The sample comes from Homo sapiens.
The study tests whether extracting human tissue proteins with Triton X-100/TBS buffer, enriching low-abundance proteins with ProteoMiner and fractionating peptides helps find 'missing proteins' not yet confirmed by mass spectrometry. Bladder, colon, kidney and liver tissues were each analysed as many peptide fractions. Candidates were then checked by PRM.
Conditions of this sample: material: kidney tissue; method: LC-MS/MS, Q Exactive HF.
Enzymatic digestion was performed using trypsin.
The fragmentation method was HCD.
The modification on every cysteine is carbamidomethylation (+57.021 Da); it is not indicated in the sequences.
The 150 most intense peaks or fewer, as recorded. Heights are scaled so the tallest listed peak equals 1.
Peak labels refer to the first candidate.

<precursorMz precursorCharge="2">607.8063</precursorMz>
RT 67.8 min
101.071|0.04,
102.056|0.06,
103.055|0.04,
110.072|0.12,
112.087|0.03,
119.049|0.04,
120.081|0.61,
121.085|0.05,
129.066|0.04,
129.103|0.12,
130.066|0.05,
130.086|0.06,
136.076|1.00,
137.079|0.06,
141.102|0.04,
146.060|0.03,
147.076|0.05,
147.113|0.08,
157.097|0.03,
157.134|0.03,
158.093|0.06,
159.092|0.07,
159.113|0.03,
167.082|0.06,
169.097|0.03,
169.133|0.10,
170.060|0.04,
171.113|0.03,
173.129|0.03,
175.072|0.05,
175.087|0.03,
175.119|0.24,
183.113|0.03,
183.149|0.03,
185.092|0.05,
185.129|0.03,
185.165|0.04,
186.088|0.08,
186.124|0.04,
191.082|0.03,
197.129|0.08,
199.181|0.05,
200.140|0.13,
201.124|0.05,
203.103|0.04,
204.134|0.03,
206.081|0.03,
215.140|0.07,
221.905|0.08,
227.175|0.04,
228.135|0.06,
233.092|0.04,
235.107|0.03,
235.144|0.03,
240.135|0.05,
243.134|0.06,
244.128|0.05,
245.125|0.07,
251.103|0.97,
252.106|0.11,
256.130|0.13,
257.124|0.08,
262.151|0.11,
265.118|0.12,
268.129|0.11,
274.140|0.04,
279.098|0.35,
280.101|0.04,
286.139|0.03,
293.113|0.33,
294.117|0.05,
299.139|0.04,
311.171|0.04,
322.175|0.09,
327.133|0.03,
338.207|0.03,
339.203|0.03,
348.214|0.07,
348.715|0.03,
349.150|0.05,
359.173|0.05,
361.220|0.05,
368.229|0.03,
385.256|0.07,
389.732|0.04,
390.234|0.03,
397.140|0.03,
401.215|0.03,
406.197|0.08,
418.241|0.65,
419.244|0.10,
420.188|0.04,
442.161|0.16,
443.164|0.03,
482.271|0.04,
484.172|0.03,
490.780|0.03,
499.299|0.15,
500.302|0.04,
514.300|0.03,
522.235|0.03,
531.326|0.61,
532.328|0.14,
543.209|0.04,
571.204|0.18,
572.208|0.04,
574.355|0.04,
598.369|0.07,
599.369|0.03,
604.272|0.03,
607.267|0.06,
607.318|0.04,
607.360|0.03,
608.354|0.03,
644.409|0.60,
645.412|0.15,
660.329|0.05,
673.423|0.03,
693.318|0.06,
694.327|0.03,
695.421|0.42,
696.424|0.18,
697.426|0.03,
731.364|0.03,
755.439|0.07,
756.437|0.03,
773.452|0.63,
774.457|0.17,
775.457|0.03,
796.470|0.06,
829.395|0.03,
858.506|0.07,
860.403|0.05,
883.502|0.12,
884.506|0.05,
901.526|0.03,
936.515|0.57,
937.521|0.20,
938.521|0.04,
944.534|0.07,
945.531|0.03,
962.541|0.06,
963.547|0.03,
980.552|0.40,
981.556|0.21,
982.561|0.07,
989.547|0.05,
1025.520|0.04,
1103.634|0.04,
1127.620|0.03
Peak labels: nothing assigned
Leading candidate: unknown
Observed mass: 1213.598 Da